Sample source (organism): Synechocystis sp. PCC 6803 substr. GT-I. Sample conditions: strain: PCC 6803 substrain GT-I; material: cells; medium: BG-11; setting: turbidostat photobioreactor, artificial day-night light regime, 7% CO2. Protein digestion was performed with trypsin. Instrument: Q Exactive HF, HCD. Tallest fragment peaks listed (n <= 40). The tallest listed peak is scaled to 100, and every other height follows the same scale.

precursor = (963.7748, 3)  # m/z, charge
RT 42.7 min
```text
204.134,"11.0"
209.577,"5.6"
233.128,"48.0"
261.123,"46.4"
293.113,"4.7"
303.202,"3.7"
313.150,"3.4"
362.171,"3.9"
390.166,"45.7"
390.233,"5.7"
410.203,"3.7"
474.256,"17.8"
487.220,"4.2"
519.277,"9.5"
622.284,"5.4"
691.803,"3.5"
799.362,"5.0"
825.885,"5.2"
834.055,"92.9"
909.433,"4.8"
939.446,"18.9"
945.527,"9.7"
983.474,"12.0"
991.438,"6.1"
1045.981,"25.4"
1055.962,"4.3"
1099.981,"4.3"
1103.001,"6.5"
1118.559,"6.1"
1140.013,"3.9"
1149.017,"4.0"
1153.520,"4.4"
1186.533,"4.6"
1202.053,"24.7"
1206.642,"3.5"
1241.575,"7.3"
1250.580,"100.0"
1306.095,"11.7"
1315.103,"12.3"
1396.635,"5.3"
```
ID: PYEPPTNPDVEC[+57.0215]RTDLEELDESVGK
Probability: 0.99
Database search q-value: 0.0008; Organism: Synechocystis sp.; Termini: one end was not made by the enzyme
Peaks accounted for: 204.134 y2+, 233.128 a2+, 261.123 b2+, 293.113 internal YE, 303.202 y3+, 313.150 internal PTN, 362.171 a3+, 390.166 b3+, 390.233 y4+, 410.203 internal PPTN, 487.220 b4+, 519.277 y5+, 622.284 internal PPTNPD, 799.362 b7+, 825.885 y14++, 834.055 y22+++, 1045.981 y18++, 1103.001 y19++, 1118.559 y10+, 1153.520 y20++, 1202.053 y21++, 1241.575 y22-H2O++, 1250.580 y22++, 1306.095 y23-H2O++, 1315.103 y23++, 1396.635 y24++